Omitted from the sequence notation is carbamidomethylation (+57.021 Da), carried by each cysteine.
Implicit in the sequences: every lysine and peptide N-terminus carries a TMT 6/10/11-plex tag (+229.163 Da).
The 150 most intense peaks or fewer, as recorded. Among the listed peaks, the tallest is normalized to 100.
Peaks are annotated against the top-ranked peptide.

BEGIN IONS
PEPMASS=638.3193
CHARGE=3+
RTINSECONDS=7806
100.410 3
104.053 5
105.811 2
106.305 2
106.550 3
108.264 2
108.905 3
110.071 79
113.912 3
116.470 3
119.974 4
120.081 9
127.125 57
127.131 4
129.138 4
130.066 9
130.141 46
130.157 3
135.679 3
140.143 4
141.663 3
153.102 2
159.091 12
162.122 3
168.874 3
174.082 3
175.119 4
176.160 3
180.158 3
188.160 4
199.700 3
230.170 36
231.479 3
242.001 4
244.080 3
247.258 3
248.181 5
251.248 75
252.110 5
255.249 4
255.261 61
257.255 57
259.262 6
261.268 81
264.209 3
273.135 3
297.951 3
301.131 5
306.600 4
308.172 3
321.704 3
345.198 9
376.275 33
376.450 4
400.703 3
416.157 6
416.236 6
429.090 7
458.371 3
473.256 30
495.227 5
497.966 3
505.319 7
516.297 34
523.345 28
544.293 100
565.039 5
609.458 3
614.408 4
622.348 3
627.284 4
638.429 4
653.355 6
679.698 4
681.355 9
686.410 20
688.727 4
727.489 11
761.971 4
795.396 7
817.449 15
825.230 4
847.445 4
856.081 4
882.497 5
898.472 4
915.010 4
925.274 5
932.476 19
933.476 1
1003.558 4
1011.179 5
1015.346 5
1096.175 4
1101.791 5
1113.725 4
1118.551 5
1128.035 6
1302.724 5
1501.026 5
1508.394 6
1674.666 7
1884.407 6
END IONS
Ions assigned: M immonium at 104.053, H immonium at 110.071, F immonium at 120.081, tag reporter at 127.125, tag reporter at 127.131, tag reporter at 129.138, tag reporter at 130.141, W immonium at 159.091, whole tag at 230.170, b(1) at 345.198, y(1) at 376.275, int(NWD) at 416.157, b(2) at 416.236, b(3) at 473.256, a(4) at 516.297, y(2) at 523.345, b(4) at 544.293, a(5) at 653.355, b(5) at 681.355, y(3) at 686.410, b(6) at 795.396, y(4) at 817.449, y(5) at 932.476, y(5) 13C at 933.476, y(6) at 1118.551
Candidate sequences:
1. DAGAHNWDMYFK	very high, 99%
Error: +0.9 ppm; Bond coverage: 11 of 11; Protein's organism: Mytilus galloprovincialis; Residues whose order the peaks leave open: none

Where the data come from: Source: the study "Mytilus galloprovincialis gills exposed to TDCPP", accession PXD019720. Sample origin: Mytilus galloprovincialis. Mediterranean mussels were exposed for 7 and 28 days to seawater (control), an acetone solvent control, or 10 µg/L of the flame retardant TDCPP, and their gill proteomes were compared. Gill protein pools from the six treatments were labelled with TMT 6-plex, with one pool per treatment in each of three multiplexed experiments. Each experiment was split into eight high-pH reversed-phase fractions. Experimental condition: run type: fraction series; material: gills; mixed conditions: control, solvent control (acetone) and TDCPP 10 µg/L at 7 and 28 days; extract: high pH reversed-phase peptide fraction; fraction: fraction 5. Digestion enzyme: trypsin. MS/MS acquired on LTQ Orbitrap Elite.